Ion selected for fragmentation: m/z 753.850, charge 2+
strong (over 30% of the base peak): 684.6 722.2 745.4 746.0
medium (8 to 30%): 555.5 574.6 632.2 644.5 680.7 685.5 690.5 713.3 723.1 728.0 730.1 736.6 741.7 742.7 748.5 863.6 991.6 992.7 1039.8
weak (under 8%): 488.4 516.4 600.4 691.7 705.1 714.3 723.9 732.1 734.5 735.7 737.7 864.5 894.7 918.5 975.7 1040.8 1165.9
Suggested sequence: FPDGVKDPAEM(ox)ER
How sure: secure
Mods: oxidation on M11; Elemental formula: C64H99N17O23S; Monoisotopic mass: 1505.6820 Da; Explained intensity: 18%; Bond coverage: 6 of 12; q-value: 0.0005; Source protein: ribose-5-phosphate isomerase (SELMODRAFT_441314, D8RIH7); Location: 213-225; Species: Selaginella moellendorffii; Order not fixed by the main ion series: G4-V5, P8-R13
Peak annotations: 488.4: a5; 516.4: b5; 574.6: y10++; 632.2: y11++; 644.5: b6; 680.7: y12++; 748.5: y6; 863.6: y7; 864.5: y7 13C; 991.6: y8

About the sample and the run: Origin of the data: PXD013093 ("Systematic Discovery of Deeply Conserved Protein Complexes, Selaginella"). Organism: Selaginella moellendorffii. Enzyme: trypsin. Analysis was carried out on Orbitrap Fusion Lumos. Fragment tolerance: 0.5 m/z.